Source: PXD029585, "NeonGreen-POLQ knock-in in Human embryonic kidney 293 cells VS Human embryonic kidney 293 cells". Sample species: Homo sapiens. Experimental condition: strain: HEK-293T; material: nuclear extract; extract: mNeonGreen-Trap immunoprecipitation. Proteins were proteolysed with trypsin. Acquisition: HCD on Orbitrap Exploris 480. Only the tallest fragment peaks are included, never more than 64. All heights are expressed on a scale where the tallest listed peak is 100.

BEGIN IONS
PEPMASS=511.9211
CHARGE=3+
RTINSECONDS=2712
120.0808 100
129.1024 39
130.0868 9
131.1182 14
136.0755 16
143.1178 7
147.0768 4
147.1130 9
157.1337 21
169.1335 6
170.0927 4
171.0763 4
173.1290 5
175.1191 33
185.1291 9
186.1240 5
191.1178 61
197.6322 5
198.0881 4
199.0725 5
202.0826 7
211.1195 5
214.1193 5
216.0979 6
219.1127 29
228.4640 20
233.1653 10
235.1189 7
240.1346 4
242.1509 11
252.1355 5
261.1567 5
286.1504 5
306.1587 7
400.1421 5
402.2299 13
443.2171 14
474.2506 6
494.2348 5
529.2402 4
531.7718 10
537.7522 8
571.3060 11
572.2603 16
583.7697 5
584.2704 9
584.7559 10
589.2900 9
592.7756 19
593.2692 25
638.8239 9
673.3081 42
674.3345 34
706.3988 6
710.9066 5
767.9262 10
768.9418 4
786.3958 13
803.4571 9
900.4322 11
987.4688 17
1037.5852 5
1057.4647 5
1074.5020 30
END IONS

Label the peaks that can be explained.
mz,ion
120.0808,imm F
175.1191,y1
191.1178,a2
198.0881,int(QS-H2O)
202.0826,int(SN)
216.0979,int(QS)
219.1127,b2
242.1509,int(IQ)
306.1587,y2
443.2171,y3
494.2348,y8++
529.2402,y9-NH3++
537.7522,y9++
572.2603,y4
592.7756,y10-H2O++
593.2692,y10-NH3++
673.3081,y5
786.3958,y6
900.4322,y7
987.4688,y8
1057.4647,y9-NH3
1074.5020,y9

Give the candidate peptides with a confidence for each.
1) AFIQSSNLTEHMR - 0.99

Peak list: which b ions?
b2.

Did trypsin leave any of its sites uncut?
The peptide contains none.